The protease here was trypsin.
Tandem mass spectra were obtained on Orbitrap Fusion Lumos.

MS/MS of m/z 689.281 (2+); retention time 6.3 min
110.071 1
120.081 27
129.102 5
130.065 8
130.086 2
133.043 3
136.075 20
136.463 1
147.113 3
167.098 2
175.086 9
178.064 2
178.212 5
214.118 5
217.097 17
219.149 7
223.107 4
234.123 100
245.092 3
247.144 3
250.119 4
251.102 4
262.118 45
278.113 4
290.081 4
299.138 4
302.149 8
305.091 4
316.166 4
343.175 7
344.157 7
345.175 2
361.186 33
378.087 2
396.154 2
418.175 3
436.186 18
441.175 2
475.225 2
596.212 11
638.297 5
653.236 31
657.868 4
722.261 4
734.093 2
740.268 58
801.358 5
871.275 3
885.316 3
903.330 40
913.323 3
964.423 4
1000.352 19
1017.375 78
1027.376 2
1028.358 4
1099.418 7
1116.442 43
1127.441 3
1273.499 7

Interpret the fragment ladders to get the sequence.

The neutral mass is 1376.547 Da for the 2+ precursor at m/z 689.281.

Series: y; read from: C-terminus; start: water plus a proton (19.018):
y1 147.113: +128.095 = K
y3 436.186: +289.073 = maybe C(+57.02) + E; order not shown
y4 596.212: +160.026 = C(+57.02)
y5 653.236: +57.024 = G
y6 740.268: +87.032 = S
y7 903.330: +163.062 = Y
y8 1017.375: +114.045 = N
y9 1116.442: +99.067 = V
From the last y ion to the intact peptide (MH+): 261.11 = maybe F + N; order not shown

From a start of one proton (1.007), the b ions read from the N-terminal end:
b2 262.118: +261.111 = maybe F + N; order not shown
b3 361.186: +99.068 = V
b4 475.225: +114.039 = N
b5 638.297: +163.072 = Y

The steps fix <261.111>VNYSGC[Carbamidomethyl]<289.073>K, where a mass stands for residues that they leave open.

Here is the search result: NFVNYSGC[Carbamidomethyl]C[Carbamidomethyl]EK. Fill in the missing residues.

Gap 261.111 -> NF (261.111)
Gap 289.073 -> C[Carbamidomethyl]E (289.073)
Peptide mass: 1376.549 Da (calculated).

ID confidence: 99%
Annotation: 147.113: y_1 | 436.186: y_3 | 596.212: y_4 | 653.236: y_5 | 740.268: y_6 | 903.330: y_7 | 1017.375: y_8 | 1116.442: y_9 | 262.118: b_2 | 361.186: b_3 | 475.225: b_4 | 638.297: b_5 | 129.102: y_1-H2O | 130.086: y_1-NH3 | 418.175: y_3-H2O | 722.261: y_6-H2O | 885.316: y_7-H2O | 1000.352: y_8-NH3 | 1099.418: y_9-NH3 | 245.092: b_2-NH3 | 343.175: b_3-H2O | 344.157: b_3-NH3 | 234.123: a_2 | 214.118: internal VN | 219.149: internal FV-CO | 223.107: internal YS-CO | 247.144: internal FV | 250.119: internal NY-CO | 251.102: internal YS | 278.113: internal NY | 290.081: internal C[Carbamidomethyl]E | 305.091: internal SGC[Carbamidomethyl] | 378.087: internal GC[Carbamidomethyl]C[Carbamidomethyl] | 120.081: imm. F | 133.043: imm. C(cam) | 136.075: imm. Y